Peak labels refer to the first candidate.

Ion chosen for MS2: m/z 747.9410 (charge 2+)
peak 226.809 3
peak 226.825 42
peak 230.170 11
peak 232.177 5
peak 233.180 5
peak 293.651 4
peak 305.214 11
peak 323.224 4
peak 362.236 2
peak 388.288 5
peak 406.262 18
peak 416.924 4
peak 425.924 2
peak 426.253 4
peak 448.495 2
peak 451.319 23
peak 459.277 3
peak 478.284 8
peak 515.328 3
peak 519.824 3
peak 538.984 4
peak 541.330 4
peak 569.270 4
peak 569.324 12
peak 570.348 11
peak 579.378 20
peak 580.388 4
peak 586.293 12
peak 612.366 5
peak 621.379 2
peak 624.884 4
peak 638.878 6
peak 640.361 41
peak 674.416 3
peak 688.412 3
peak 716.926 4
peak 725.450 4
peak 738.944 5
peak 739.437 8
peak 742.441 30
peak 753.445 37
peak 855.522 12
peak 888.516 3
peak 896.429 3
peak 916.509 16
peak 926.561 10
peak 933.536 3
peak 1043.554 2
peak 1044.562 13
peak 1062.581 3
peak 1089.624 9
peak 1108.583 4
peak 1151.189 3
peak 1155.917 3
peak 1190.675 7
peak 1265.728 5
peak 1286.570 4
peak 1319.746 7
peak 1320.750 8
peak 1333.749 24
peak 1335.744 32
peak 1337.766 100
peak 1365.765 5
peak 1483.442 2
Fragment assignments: y1 +K(tmtpro) = 451.32 | y2 +Q = 579.38 | y3 +Y = 742.44 | y4 +I = 855.52 | y5 +A = 926.56 | y6 +Y = 1089.62 | b1 +(tmtpro)-T = 406.26 | b2 +Y = 569.32 | b3 +A = 640.36 | b4 +I = 753.45 | b5 +Y = 916.51 | b6 +Q = 1044.56 | a2 = 541.33 | a3 = 612.37 | a4 = 725.45 | a5 = 888.52 | parent-H2O 2+ = 738.94 | parent-NH3 2+ = 739.44 | whole tag = 305.21
Putative peptide: (tmtpro)-TYAIYQK(tmtpro)
Match confidence: firm
Close rivals: none close
Modifications: a TMTpro tag on the N-terminus and a TMTpro tag on K7 | Explained intensity: 43% | Backbone bonds with an ion: 6 of 6 | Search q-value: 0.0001 | From protein: Adventurous gliding motility protein U (Bd2374, Q6MKL4) | Location: 475-481 | Taxon: Bdellovibrio bacteriovorus | Residues whose order the peaks leave open: none

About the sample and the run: Species sampled: Bdellovibrio bacteriovorus HD100. Conditions of this sample: strain: HD100 and K-12 MG1655; material: cell pellet; genotype: wild type; medium: Ca/HEPES buffer. The proteins were cleaved with trypsin. Note that the instrument was Orbitrap Fusion Lumos.